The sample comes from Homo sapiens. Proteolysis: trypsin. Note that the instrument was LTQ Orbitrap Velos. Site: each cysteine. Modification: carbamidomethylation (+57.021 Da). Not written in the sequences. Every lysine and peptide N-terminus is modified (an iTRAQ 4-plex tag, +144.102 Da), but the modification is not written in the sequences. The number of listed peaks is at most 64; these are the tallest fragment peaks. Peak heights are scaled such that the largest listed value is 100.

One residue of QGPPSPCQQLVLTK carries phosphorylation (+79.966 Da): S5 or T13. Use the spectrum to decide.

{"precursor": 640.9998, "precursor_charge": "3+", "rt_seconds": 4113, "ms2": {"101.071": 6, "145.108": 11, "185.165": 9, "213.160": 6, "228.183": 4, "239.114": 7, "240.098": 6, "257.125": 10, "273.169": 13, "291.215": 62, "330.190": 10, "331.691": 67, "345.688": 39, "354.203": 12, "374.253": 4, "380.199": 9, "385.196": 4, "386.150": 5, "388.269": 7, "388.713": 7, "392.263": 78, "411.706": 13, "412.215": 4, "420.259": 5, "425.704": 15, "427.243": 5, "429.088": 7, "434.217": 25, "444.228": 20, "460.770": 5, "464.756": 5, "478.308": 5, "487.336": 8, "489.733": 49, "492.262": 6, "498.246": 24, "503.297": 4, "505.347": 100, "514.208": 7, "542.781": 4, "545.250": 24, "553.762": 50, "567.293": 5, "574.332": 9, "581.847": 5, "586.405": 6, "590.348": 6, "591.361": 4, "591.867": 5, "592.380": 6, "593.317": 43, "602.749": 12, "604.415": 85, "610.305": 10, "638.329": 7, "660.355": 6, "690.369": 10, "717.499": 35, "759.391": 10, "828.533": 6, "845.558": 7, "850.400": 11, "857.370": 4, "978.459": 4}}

A modification at S5 accounts for y2 at 392.263, y3 at 505.347 and y4 at 604.415, whereas one at T13 does not. The modification is located at S5, i.e. QGPPS(ph)PCQQLVLTK.

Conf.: 99%
Identified fragments: 101.071: Imm-Q, 145.108: intact tag, 185.165: LV-CO internal, 213.160: LV internal, 257.125: QQ internal, 273.169: b1, 291.215: y1, 330.190: b2, 374.253: y2-H2O, 386.150: PCQ internal, 392.263: y2, 427.243: b3, 478.308: y7-H2O++, 487.336: y3-H2O, 505.347: y3, 514.208: PCQQ internal, 586.405: y4-H2O, 593.317: b5-H3PO4, 604.415: y4, 690.369: b6-H3PO4, 717.499: y5, 828.533: y6-NH3, 845.558: y6, 850.400: b7-H3PO4, 978.459: b8-H3PO4